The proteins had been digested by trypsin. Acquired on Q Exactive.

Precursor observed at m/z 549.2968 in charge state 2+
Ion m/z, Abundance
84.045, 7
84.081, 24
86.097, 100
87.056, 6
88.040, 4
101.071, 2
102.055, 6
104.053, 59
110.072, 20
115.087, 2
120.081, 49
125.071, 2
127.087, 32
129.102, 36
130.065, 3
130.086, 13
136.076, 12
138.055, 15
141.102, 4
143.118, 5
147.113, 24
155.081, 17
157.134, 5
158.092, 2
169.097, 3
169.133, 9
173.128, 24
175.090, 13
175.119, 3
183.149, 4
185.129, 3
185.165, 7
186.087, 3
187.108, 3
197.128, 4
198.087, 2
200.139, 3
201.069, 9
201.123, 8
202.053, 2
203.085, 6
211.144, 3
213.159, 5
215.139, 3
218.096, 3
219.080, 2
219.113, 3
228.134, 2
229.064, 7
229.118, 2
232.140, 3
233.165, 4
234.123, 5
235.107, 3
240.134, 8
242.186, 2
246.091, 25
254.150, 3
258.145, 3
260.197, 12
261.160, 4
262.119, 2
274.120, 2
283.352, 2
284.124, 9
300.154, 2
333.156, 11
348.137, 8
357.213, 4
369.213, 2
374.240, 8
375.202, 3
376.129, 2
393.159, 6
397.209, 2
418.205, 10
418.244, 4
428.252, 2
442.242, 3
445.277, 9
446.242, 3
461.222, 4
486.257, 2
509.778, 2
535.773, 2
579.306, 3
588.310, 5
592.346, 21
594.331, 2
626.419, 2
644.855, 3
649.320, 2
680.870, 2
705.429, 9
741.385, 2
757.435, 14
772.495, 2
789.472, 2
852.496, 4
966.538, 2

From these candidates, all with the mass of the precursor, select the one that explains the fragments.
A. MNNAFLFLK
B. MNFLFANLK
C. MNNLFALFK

Best fit: B

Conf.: 99%
Fragment ions:
* 84.081 = immonium K-NH3
* 86.097 = immonium L/I
* 87.056 = immonium N
* 104.053 = immonium M
* 120.081 = immonium F
* 129.102 = y1-H2O
* 130.086 = y1-NH3
* 147.113 = y1
* 158.092 = int AN-CO
* 186.087 = int AN
* 200.139 = int NL-CO
* 218.096 = a2
* 219.113 = int FA
* 228.134 = int NL
* 229.064 = b2-NH3
* 233.165 = int FL-CO
* 234.123 = int NF-CO
* 242.186 = y2-H2O
* 246.091 = b2
* 260.197 = y2
* 261.160 = int FL
* 262.119 = int NF
* 333.156 = int FAN
* 357.213 = y3-NH3
* 374.240 = y3
* 375.202 = int NFL
* 376.129 = b3-NH3
* 393.159 = b3
* 418.244 = y7-NH3^2
* 428.252 = y4-NH3
* 445.277 = y4
* 446.242 = int LFAN
* 592.346 = y5
* 705.429 = y6
* 852.496 = y7
* 966.538 = y8